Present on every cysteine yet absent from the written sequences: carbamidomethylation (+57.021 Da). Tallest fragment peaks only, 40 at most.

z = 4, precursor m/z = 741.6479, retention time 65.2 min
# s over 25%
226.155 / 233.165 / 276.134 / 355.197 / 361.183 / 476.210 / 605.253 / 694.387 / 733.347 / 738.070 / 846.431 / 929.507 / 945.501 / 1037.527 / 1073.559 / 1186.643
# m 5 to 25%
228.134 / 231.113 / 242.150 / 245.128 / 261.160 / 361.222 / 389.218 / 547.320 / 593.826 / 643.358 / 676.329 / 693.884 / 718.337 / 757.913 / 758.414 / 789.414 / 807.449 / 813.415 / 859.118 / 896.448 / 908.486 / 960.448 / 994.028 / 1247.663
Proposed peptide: AGFLFTDPKEPFVQTVLQVLKEN(+0.98)GER
Certainty: 0.99
Also possible: none
Modifications: deamidation on N23
Molecular formula: C136H211N33O41
Intensity explained: 76%
Bond coverage: 17 of 25
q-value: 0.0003
Protein match: Succinyl-diaminopimelate desuccinylase (COPRO5265_1515, B5Y693)
Location: 355-380
Precursor neutral mass: 2962.562 Da
Residues whose order the peaks leave open: A1-F3, F5-D7, P8-K9, P11-F12, G24-R26
Peak identities: internal PK (226.155), internal VQ (228.134), internal FL-CO (233.165), internal LQ (242.150), internal PF (245.128), internal FL (261.160), b3 (276.134), internal PKE (355.197), y3 (361.183), a4 (361.222), b4 (389.218), y4 (476.210), y10²⁺ (593.826), y5 (605.253), y11²⁺ (643.358), y12²⁺ (693.884), y6 (733.347), y19³⁺ (738.070), y13²⁺ (757.913), y13²⁺ isotope (758.414), y14²⁺ (807.449), y7 (846.431), y22³⁺ (859.118), y16²⁺ (929.507), y8 (945.501), y17²⁺ (994.028), y9 (1073.559), y10 (1186.643)

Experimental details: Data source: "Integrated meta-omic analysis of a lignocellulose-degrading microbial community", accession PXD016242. Experimental condition: organism: SEM1b microbial consortium (Ruminiclostridium thermocellum, Coprothermobacter proteolyticus, Methanothermobacter thermautotrophicus and others); material: cells from culture; medium: spruce cellulose medium; time: 23 h. Proteins were proteolysed with trypsin. Spectra were recorded on Q Exactive using HCD fragmentation.